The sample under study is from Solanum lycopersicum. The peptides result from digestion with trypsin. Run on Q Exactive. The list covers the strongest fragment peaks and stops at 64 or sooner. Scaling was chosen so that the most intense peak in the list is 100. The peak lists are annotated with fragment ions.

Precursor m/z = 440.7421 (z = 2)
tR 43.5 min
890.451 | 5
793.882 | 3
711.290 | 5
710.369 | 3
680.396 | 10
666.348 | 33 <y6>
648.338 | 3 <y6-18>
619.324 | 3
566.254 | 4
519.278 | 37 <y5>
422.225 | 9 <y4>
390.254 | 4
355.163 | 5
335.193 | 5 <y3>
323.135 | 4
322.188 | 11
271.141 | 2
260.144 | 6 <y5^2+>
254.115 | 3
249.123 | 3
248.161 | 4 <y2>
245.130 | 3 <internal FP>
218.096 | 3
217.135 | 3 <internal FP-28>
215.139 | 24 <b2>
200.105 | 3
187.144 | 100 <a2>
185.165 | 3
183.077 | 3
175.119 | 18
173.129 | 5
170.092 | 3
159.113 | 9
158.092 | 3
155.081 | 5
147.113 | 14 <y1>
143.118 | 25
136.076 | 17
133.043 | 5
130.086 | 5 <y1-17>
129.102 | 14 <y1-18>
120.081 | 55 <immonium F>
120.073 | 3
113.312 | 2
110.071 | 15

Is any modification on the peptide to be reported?
No reportable modification.

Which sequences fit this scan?
TLFPSSTK (high, 99%)